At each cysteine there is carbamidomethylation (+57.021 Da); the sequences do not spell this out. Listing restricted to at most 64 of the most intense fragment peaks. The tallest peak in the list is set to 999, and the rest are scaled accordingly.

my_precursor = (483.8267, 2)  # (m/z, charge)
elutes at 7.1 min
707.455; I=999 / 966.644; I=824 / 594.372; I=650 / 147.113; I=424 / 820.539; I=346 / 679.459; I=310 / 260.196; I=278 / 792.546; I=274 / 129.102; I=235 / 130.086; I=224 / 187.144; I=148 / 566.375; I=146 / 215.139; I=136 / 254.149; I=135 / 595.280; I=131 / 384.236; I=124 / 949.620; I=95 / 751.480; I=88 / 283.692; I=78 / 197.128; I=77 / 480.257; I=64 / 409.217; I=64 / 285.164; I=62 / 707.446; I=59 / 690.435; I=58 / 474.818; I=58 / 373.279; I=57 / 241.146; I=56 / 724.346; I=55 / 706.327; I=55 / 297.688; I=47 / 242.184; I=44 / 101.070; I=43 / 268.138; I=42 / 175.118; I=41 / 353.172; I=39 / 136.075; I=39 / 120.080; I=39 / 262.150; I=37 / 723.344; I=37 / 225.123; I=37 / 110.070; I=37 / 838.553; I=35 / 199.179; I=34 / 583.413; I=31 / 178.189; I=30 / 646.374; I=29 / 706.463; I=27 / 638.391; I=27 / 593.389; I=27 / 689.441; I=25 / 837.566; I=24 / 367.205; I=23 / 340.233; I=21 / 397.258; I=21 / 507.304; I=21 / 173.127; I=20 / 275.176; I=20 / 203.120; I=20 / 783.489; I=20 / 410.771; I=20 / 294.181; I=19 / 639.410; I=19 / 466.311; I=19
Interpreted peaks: 101.070 is a1 | 129.102 is y1-H2O | 130.086 is y1-NH3 | 147.113 is y1 | 197.128 is int(VP) | 241.146 is b4^2 | 242.184 is y2-H2O | 260.196 is y2 | 268.138 is b2-NH3 | 285.164 is b2 | 297.688 is b5^2 | 367.205 is b3-NH3 | 373.279 is y3 | 384.236 is b3 | 410.771 is b7^2 | 466.311 is int(RVPI) | 474.818 is p-H2O^2 | 566.375 is a5 | 583.413 is y5 | 594.372 is b5 | 679.459 is a6 | 689.441 is b6-H2O | 690.435 is b6-NH3 | 707.455 is b6 | 792.546 is a7 | 820.539 is b7 | 966.644 is p
Best match: QRVPILLK
P(correct): 99%
Mods: none; Elemental formula: C45H83N13O10; Calculated monoisotopic mass: 965.6386 Da; Precursor error: +0.3 ppm; Share of listed intensity explained: 75%

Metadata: Digestion protease: trypsin. Recorded on Orbitrap Fusion Lumos.